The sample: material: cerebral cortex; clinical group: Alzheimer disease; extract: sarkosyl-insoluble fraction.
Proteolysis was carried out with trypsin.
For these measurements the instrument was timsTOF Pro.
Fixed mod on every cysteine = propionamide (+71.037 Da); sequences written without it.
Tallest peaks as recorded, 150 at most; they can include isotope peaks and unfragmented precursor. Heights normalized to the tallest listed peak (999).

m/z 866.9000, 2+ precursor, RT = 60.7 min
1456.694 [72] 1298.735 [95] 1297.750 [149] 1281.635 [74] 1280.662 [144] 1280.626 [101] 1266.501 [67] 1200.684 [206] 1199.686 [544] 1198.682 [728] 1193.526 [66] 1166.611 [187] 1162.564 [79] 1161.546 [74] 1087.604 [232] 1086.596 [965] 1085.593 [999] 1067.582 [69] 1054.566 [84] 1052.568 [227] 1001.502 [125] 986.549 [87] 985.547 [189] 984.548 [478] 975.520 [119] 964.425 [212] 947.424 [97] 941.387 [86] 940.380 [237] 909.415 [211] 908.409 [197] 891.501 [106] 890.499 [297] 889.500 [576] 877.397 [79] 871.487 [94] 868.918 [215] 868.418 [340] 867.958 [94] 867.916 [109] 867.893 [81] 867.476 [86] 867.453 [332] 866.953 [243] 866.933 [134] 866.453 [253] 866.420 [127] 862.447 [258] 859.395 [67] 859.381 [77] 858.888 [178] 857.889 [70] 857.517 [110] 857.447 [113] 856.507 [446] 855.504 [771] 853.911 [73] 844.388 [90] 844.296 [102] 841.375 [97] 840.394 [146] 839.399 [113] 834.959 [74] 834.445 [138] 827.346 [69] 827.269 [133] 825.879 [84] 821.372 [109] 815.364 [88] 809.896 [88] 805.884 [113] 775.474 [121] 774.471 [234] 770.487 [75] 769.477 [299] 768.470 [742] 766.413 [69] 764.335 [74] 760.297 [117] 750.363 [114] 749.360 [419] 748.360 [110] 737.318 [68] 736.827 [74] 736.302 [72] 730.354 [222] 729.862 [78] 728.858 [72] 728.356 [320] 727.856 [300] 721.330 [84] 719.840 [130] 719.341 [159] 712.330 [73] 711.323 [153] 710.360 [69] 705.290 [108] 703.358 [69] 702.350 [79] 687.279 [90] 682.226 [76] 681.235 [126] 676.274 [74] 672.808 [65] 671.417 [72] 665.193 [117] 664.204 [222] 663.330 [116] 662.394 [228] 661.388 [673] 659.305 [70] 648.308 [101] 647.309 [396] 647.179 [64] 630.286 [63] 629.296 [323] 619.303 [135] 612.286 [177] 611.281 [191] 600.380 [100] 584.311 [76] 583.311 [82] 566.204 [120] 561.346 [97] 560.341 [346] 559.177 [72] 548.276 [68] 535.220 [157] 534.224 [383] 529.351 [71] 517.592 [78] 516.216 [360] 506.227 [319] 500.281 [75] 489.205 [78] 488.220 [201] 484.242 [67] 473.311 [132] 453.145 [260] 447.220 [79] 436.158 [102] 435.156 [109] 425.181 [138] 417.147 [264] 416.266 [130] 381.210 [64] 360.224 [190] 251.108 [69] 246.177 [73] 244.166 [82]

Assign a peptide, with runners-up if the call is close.
DYCNNYDLTSLNVK - 99%

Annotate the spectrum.
- 246.177: y(2) +VK
- 360.224: y(3) +N
- 473.311: y(4) +L
- 560.341: y(5) +S
- 661.388: y(6) +T
- 774.471: y(7) +L
- 889.500: y(8) +D
- 1052.568: y(9) +Y
- 1166.611: y(10) +N
- 1280.662: y(11) +N
- 727.856: y(12)^2+ +C
- 453.145: b(3) +DYC
- 681.235: b(5) +NN
- 844.296: b(6) +Y
- 871.487: y(8)-H2O
- 719.341: y(12)-NH3^2+
- 664.204: b(5)-NH3
- 827.269: b(6)-NH3
- 857.889: precursor-H2O^2+
- 506.227: NYDL internal
- 566.204: YCNN internal
- 561.346: y(5) isotope
- 662.394: y(6) isotope
- 719.840: y(12)-NH3^2+ isotope
- 728.356: y(12)^2+ isotope
- 728.858: y(12)^2+ 2nd isotope
- 775.474: y(7) isotope
- 890.499: y(8) isotope
- 891.501: y(8) 2nd isotope
Apparently also in the isolation window: EASM[Oxidation]VITESPAALQLR (2+), giving b(4) 435.156, y(4) 529.351, b(5) 534.224, y(5) 600.380, b(6) 647.309, y(6) 671.417, b(7) 748.360, y(7) 768.470, y(8) 855.504, b(8) 877.397, b(9) 964.425, y(9) 984.548, y(10) 1085.593, y(11) 1198.682, y(12) 1297.750